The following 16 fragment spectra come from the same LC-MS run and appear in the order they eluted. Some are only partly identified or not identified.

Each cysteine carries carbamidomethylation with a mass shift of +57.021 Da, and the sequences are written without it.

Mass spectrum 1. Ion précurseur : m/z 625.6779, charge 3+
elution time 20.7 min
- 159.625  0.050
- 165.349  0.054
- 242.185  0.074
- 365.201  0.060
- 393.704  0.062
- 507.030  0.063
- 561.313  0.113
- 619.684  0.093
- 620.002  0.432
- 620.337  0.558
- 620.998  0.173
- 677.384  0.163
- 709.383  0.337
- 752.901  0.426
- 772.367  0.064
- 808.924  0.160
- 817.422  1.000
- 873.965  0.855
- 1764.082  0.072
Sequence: KLESPAQPLRQ[+0.9840]VGAHSR
Confidence in the match: very weak, 35%
Alternatives: anything else, moderate, 65%
Fragment annotation: b_2 at 242.185; y_10^2+ at 561.313; precursor-NH3^3+ at 620.002; precursor-NH3^3+ iso1 at 620.337; y_13^2+ at 709.383; y_14^2+ at 752.901; y_15^2+ at 817.422; y_16^2+ at 873.965

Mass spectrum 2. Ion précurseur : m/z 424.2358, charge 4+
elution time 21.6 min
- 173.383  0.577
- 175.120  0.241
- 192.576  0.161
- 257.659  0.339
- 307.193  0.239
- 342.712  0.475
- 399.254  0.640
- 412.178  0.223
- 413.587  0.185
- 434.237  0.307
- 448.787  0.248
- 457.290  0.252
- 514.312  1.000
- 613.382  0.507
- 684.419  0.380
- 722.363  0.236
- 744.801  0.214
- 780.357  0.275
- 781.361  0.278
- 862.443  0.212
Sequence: EKPQ[+0.9840]QGQ[+0.9840]VLAVGPGKR
Confidence in the match: very weak, 30%
Alternatives: EKPQQ[+0.9840]GQ[+0.9840]VLAVGPGKR, very weak, 30%; EKPQ[+0.9840]Q[+0.9840]GQVLAVGPGKR, very weak, 25%
Fragment annotation for the leading candidate: y_1 at 175.120; y_5^2+ at 257.659; y_6^2+ at 307.193; y_7^2+ at 342.712; y_8^2+ at 399.254; y_9^2+ at 448.787; y_4 at 457.290; y_5 at 514.312; y_6 at 613.382; y_7 at 684.419; b_7-H2O at 780.357; b_7-H2O iso1 at 781.361

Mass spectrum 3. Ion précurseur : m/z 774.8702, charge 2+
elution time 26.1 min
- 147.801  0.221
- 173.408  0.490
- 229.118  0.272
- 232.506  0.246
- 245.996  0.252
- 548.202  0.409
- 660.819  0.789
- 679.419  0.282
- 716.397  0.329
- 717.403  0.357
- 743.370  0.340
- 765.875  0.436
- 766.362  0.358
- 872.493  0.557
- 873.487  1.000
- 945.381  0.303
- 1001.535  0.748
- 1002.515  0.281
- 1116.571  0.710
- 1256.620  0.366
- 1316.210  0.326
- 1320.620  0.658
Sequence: VEGM[+15.9949]DQ[+0.9840]VGSNQVIR
Confidence in the match: weak, 50%
Alternatives: VEGM[+15.9949]DQVGSNQ[+0.9840]VIR, very weak, 15%; VEGM[+15.9949]DQVGSN[+0.9840]QVIR, very weak, 10%; anything else, very weak, 25%
Fragment annotation for the leading candidate: b_2 at 229.118; b_5 at 548.202; y_12^2+ at 660.819; y_6 at 716.397; precursor-NH3^2+ at 766.362; y_8 at 872.493; y_9 at 1001.535; y_10 at 1116.571; y_12-CH4SO at 1256.620; y_12 at 1320.620

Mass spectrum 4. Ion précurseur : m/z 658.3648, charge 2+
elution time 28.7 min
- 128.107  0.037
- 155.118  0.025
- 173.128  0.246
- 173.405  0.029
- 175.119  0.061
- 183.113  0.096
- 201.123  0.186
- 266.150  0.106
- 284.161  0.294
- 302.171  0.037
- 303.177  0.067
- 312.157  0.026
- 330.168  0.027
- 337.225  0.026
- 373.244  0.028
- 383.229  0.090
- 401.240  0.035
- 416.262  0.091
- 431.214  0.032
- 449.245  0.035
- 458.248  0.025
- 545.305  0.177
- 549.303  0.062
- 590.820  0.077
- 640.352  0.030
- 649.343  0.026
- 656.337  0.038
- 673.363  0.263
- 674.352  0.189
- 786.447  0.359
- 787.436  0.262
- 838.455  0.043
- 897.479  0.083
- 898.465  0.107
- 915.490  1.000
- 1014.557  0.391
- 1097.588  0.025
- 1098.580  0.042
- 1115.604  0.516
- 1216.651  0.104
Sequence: VTTVQ[+0.9840]LQELQR
Confidence in the match: moderate, 65%
Alternatives: VTTVQLQ[+0.9840]ELQR, very weak, 35%
Fragment annotation for the leading candidate: a_2 at 173.128; y_1 at 175.119; b_2-H2O at 183.113; b_2 at 201.123; b_3-H2O at 284.161; b_3 at 302.171; y_2 at 303.177; int. TVQ[+0.9840]-H2O at 312.157; int. TVQ[+0.9840] at 330.168; a_4 at 373.244; b_4-H2O at 383.229; b_4 at 401.240; y_3 at 416.262; int. TTVQ[+0.9840] at 431.214; y_7-H2O^2+ at 449.245; y_7^2+ at 458.248; y_4 at 545.305; y_9-H2O^2+ at 549.303; y_5-NH3 at 656.337; y_5 at 673.363; y_6 at 786.447; y_7-H2O at 897.479; y_7-NH3 at 898.465; y_7 at 915.490; y_8 at 1014.557; y_9-H2O at 1097.588; y_9-NH3 at 1098.580; y_9 at 1115.604; y_10 at 1216.651

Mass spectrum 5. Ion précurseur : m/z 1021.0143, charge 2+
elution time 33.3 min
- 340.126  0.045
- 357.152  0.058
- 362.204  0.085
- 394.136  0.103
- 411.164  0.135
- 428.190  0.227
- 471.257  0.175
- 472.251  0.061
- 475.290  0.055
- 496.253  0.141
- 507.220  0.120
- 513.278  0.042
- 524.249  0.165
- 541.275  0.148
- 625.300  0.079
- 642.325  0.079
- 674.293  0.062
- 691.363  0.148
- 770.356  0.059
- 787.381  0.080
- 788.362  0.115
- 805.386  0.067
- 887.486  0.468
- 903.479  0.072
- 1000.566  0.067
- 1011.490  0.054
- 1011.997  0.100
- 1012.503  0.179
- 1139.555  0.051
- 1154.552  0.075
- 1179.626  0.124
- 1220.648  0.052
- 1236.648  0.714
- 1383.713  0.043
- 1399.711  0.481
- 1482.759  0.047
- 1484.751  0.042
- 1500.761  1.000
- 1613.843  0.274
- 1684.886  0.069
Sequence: unassigned

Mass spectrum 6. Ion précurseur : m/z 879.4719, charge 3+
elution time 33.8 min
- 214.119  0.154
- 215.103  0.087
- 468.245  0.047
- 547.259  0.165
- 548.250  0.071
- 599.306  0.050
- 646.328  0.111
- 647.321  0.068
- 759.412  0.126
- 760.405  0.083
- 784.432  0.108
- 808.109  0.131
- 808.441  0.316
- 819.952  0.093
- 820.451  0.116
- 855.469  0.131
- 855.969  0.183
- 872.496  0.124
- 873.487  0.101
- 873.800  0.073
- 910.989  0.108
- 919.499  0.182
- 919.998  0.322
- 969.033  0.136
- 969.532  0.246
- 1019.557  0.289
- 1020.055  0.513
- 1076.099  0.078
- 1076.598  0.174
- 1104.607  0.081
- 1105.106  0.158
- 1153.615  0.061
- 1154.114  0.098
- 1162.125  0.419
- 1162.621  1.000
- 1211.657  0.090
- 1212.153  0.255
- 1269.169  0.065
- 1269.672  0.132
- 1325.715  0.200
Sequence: VN[+0.9840]VN[+0.9840]GLTVQAAGGKPENILLVGNNSR
Confidence in the match: strong, 90%
Fragment annotation: b_2 at 215.103; y_5 at 547.259; b_6 at 599.306; y_6 at 646.328; y_7 at 759.412; y_15^2+ at 784.432; y_24^3+ at 808.109; y_24^3+ iso1 at 808.441; y_16^2+ at 819.952; y_16^2+ iso1 at 820.451; y_17^2+ at 855.469; y_17^2+ iso1 at 855.969; y_8 at 872.496; precursor-NH3^3+ at 873.800; y_18-NH3^2+ at 910.989; y_18^2+ at 919.499; y_18^2+ iso1 at 919.998; y_19^2+ at 969.033; y_19^2+ iso1 at 969.532; y_20^2+ at 1019.557; y_20^2+ iso1 at 1020.055; y_21^2+ at 1076.099; y_21^2+ iso1 at 1076.598; y_22^2+ at 1104.607; y_22^2+ iso1 at 1105.106; y_23-NH3^2+ at 1153.615; y_23-NH3^2+ iso1 at 1154.114; y_23^2+ at 1162.125; y_23^2+ iso1 at 1162.621; y_24^2+ at 1211.657; y_24^2+ iso1 at 1212.153; y_25^2+ at 1269.169; y_25^2+ iso1 at 1269.672; y_12 at 1325.715

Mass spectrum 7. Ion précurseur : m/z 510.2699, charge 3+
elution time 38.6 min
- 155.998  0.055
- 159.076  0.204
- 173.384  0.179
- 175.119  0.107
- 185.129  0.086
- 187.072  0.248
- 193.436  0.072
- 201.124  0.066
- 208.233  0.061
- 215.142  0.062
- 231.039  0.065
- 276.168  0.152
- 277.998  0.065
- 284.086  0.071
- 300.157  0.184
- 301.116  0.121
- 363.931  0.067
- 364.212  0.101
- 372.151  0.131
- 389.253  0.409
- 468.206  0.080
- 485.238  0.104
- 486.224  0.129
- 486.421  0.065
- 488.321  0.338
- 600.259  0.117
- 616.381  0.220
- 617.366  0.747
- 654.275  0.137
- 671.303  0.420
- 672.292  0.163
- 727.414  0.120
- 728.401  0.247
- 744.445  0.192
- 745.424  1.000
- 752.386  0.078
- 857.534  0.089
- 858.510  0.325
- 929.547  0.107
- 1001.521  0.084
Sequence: DAIADNALQQ[+0.9840]VLTR
Confidence in the match: moderate, 80%
Alternatives: DAIADNALQ[+0.9840]QVLTR, very weak, 15%
Fragment annotation for the leading candidate: a_2 at 159.076; y_1 at 175.119; int. AI at 185.129; b_2 at 187.072; int. LT at 215.142; y_2 at 276.168; b_3 at 300.157; int. ADN at 301.116; y_6-H2O^2+ at 364.212; int. ADNA at 372.151; y_3 at 389.253; b_5 at 486.224; y_4 at 488.321; b_6 at 600.259; y_5 at 617.366; b_7-NH3 at 654.275; b_7 at 671.303; y_6-H2O at 727.414; y_6-NH3 at 728.401; y_6 at 745.424; y_7 at 858.510; y_8 at 929.547

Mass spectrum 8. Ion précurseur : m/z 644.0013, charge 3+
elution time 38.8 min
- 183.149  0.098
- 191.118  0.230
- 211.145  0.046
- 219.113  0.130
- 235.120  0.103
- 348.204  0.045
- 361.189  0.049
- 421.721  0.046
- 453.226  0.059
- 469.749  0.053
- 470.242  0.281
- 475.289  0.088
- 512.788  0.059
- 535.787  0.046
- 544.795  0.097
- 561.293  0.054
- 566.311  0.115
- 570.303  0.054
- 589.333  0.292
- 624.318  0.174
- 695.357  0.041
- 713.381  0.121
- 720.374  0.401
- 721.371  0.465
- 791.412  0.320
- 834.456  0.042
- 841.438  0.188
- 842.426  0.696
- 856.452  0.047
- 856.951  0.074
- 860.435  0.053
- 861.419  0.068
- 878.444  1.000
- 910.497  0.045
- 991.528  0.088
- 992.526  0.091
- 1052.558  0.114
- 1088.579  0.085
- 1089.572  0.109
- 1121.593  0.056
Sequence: AFPHIFQ[+0.9840]PLSAMNSQIK
Confidence in the match: very strong, 99%
Fragment annotation: int. PL-CO at 183.149; a_2 at 191.118; int. PL at 211.145; b_2 at 219.113; int. PH at 235.120; int. PHI at 348.204; b_4 at 453.226; b_8^2+ at 470.242; y_4 at 475.289; y_10-H2O^2+ at 535.787; y_10^2+ at 544.795; b_10-H2O^2+ at 561.293; b_5 at 566.311; b_10^2+ at 570.303; y_5 at 589.333; int. PHIFQ[+0.9840] at 624.318; b_6 at 713.381; y_6 at 720.374; int. PHIFQ[+0.9840]P at 721.371; y_7 at 791.412; b_7 at 842.426; y_15^2+ at 856.452; y_15^2+ iso1 at 856.951; y_8-H2O at 860.435; y_8-NH3 at 861.419; y_8 at 878.444; y_9 at 991.528; y_9 iso1 at 992.526; b_9 at 1052.558; y_10 at 1088.579; b_10-H2O at 1121.593

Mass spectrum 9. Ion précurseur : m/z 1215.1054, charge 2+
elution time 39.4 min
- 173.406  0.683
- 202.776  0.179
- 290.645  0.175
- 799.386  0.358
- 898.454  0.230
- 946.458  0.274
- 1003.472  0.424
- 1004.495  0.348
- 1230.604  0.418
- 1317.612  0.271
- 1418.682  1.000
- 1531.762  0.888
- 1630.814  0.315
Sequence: LALEDADAVITSGGLGPTQ[+0.9840]DDITR
Confidence in the match: moderate, 80%
Alternatives: anything else, very weak, 20%
Fragment annotation: b_8 at 799.386; b_9 at 898.454; y_8 at 946.458; y_9 at 1003.472; y_12 at 1230.604; y_14 at 1418.682; y_15 at 1531.762

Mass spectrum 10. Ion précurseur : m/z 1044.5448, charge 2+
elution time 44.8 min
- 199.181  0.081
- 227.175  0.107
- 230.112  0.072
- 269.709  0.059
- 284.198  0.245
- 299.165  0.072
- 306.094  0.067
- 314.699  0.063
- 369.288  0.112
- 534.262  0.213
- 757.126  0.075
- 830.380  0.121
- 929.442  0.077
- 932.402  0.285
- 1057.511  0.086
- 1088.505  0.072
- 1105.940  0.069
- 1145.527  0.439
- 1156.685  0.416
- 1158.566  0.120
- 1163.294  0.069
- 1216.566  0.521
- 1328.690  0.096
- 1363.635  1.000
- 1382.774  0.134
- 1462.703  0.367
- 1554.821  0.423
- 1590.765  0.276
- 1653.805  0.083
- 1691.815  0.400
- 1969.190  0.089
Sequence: LLGLTQVFAGRPEGDPMSSL
Confidence in the match: very strong, 99%
Fragment annotation: a_2 at 199.181; b_2 at 227.175; int. TQ at 230.112; b_3 at 284.198; y_5 at 534.262; y_9 at 932.402; y_10 at 1088.505; y_11 at 1145.527; b_11 at 1156.685; y_12 at 1216.566; y_13 at 1363.635; b_13 at 1382.774; y_14 at 1462.703; b_15 at 1554.821; y_15 at 1590.765; y_16 at 1691.815

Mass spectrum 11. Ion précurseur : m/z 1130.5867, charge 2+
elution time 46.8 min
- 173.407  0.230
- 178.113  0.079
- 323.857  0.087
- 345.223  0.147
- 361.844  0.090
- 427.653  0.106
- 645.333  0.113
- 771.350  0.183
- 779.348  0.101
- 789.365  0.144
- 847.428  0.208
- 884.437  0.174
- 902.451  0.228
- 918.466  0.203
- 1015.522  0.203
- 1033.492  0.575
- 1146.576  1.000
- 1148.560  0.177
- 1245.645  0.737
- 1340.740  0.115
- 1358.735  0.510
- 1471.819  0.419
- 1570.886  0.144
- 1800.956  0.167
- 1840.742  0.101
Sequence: SSGEVTEVLLVIDATTGQN[+0.9840]GLR
Confidence in the match: strong, 90%
Alternatives: SSGEVTEVLLVIDATTGQ[+0.9840]NGLR, very weak, 5%
Fragment annotation for the leading candidate: y_3 at 345.223; y_6 at 645.333; b_8-H2O at 771.350; b_8 at 789.365; y_8 at 847.428; b_9-H2O at 884.437; b_9 at 902.451; y_9 at 918.466; y_10 at 1033.492; y_11 at 1146.576; y_12 at 1245.645; y_13 at 1358.735; y_14 at 1471.819; y_15 at 1570.886

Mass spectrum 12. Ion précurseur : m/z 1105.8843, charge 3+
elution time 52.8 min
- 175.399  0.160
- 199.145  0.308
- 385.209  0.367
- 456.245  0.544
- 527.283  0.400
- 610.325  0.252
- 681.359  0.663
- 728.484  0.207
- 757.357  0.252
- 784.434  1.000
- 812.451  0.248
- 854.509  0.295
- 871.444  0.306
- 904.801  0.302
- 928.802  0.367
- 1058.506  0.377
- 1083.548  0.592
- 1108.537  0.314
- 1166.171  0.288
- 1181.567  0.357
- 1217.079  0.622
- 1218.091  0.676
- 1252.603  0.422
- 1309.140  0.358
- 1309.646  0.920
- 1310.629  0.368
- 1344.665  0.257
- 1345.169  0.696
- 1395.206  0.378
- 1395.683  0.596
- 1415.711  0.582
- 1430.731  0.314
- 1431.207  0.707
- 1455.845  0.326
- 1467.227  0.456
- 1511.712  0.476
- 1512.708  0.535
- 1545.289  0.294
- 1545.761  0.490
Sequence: unassigned

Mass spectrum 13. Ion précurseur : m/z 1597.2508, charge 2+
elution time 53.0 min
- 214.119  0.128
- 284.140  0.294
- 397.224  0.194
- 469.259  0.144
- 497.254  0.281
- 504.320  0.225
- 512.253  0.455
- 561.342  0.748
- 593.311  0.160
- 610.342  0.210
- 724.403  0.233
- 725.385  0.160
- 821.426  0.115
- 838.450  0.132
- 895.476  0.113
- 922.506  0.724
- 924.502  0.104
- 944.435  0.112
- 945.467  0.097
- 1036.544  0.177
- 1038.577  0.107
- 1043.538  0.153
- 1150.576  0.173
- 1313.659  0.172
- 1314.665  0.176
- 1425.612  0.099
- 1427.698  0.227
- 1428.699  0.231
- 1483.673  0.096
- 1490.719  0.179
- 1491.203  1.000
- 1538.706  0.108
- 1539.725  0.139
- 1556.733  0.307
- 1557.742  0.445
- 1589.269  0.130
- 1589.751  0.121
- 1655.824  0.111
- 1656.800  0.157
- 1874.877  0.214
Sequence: VNPWIDLGFDYW[+31.9898]VENYNNPTYGPLFK
Confidence in the match: strong, 85%
Alternatives: anything else, very weak, 15%
Fragment annotation: b_2 at 214.119; int. PW at 284.140; int. PWI at 397.224; a_4 at 469.259; b_4 at 497.254; y_4 at 504.320; int. PWID at 512.253; y_5 at 561.342; b_5-NH3 at 593.311; b_5 at 610.342; y_6 at 724.403; b_7-NH3 at 821.426; b_7 at 838.450; b_8 at 895.476; y_8 at 922.506; y_9 at 1036.544; y_10 at 1150.576; y_11 at 1313.659; y_11 iso1 at 1314.665; y_12 at 1427.698; y_12 iso1 at 1428.699; y_24^2+ at 1490.719; b_12 at 1538.706; y_13-NH3 at 1539.725; y_13 at 1556.733; y_13 iso1 at 1557.742; y_14 at 1655.824

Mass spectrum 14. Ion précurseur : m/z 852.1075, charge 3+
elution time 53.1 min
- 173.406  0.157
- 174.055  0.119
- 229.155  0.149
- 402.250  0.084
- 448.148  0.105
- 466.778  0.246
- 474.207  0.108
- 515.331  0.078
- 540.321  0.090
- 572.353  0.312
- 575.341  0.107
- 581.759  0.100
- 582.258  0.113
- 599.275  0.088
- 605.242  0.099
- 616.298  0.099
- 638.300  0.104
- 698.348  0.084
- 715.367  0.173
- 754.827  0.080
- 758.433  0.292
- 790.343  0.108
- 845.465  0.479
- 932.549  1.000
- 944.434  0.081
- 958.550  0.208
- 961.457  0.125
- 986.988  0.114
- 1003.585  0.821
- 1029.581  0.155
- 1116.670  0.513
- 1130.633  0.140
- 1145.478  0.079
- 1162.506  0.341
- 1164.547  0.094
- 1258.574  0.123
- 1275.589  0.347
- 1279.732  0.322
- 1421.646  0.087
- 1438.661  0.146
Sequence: QITSDAVNDW[+31.9898]LYIAPFITVIDK
Confidence in the match: weak, 40%
Alternatives: anything else, weak, 60%
Fragment annotation: int. NDW[+31.9898] at 448.148; y_8^2+ at 466.778; y_5 at 575.341; b_6-NH3 at 599.275; b_6 at 616.298; b_7 at 715.367; y_8 at 932.549; b_9 at 944.434; y_9 at 1003.585; y_10 at 1116.670; b_10-NH3 at 1145.478; b_10 at 1162.506; b_11-NH3 at 1258.574; b_11 at 1275.589; y_11 at 1279.732; b_12 at 1438.661

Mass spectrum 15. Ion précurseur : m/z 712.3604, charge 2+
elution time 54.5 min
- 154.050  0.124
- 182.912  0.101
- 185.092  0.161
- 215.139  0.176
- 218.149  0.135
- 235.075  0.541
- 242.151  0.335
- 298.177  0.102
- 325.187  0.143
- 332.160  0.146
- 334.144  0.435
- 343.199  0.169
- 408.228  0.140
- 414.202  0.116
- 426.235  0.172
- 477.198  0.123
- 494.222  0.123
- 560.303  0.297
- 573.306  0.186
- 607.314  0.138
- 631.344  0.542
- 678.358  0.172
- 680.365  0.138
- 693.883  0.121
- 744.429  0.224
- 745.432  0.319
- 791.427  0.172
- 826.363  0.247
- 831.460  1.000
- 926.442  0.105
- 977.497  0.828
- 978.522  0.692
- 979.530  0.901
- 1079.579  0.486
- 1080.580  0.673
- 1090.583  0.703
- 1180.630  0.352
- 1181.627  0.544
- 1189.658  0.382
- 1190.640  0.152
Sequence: SM[+15.9949]VIGELALW[+31.9898]EK
Confidence in the match: strong, 90%
Fragment annotation: b_2 at 235.075; b_3 at 334.144; y_3-NH3 at 477.198; y_3 at 494.222; y_4 at 607.314; y_5 at 678.358; precursor-CH4SO^2+ at 680.365; y_6 at 791.427; y_8 at 977.497; y_9 at 1090.583; y_10 at 1189.658

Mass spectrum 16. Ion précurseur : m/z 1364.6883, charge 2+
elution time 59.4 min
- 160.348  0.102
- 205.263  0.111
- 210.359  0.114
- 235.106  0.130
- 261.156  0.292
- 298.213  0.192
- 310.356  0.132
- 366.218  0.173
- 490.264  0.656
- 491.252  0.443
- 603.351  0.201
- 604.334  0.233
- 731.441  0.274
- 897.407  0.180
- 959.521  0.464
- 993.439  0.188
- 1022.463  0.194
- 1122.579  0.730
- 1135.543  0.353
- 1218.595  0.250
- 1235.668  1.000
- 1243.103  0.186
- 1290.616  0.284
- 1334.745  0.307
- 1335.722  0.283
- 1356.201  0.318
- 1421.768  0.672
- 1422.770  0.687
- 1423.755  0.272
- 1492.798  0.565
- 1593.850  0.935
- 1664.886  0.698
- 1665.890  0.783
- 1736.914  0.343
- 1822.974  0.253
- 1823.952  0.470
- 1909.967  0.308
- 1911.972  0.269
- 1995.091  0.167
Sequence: LIAYN[+0.9840]DQSSAATASVLYNQ[+0.9840]LITQNK
Confidence in the match: very weak, 20%
Alternatives: LIAYN[+0.9840]DQSSAATASVLYNQLITQ[+0.9840]NK, very weak, 15%; LIAYN[+0.9840]DQSSAATASVLYN[+0.9840]QLITQNK, very weak, 15%; LIAYNDQ[+0.9840]SSAATASVLYNQ[+0.9840]LITQNK, very weak, 15%; anything else, very weak, 35%
Fragment annotation for the leading candidate: int. AY at 235.106; y_2 at 261.156; b_3 at 298.213; y_4 at 490.264; y_5 at 603.351; y_8 at 959.521; b_9 at 993.439; y_9 at 1122.579; b_11 at 1135.543; y_10 at 1235.668; y_23-NH3^2+ at 1243.103; y_11 at 1334.745; precursor-NH3^2+ at 1356.201; y_12 at 1421.768; y_12 iso1 at 1422.770; y_13 at 1492.798; y_14 at 1593.850; y_15 at 1664.886; y_15 iso1 at 1665.890; y_17 at 1822.974; y_18 at 1909.967

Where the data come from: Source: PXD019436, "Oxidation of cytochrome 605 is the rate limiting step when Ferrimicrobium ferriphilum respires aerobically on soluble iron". This one is from Ferrimicrobium acidiphilum DSM 19497. Protein digestion was performed with trypsin. Data were collected with HCD fragmentation on Orbitrap Fusion.